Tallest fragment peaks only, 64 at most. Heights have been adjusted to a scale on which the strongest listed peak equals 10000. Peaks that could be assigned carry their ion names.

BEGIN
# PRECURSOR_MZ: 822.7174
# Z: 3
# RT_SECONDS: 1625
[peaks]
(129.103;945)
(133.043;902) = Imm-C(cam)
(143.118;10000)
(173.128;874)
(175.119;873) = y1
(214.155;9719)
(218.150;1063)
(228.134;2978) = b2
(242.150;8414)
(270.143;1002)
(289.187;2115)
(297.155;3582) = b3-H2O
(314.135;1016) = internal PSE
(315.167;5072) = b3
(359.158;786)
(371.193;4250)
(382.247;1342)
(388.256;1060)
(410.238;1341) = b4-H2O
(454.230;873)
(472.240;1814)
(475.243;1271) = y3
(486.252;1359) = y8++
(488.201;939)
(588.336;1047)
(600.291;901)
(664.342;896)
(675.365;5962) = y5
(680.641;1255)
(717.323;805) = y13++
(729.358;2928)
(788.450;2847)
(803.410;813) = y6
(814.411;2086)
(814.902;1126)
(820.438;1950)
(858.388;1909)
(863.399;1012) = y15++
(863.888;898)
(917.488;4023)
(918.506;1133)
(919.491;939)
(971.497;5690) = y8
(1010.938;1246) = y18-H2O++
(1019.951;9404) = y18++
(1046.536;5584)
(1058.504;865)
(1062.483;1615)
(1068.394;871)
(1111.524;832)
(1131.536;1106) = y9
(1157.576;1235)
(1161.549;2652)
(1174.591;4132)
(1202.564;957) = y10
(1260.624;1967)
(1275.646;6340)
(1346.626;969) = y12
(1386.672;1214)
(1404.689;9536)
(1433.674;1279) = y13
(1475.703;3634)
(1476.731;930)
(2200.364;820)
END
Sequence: LNSLPSEYESGSAC(cam)PAQTVHYR (confidence 0.99)
Mods: carbamidomethylation on C14
Elemental formula: C105H160N30O37S
Calculated mass: 2465.1281 Da
Error: +0.9 ppm
Explained intensity: 30%
Cleavages seen: 13 of 21
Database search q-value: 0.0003
Protein: Pleckstrin homology domain-containing family A member 5 (PLEKHA5, Q9HAU0)
Location: 346-367
Organism: Homo sapiens
Precursor neutral mass: 2465.130 Da
Order not fixed by the main ion series: L1-N2, P5-E7, Y8-E9, G11-S12, P15-A16, T18-V19, H20-Y21

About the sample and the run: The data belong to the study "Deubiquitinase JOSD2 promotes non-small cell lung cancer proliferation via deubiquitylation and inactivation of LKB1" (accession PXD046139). organism=Homo sapiens. Sample conditions: material: cell lysate affinity pull-down. The sample was digested using trypsin. Mass spectrometer Q Exactive Plus, fragmentation HCD.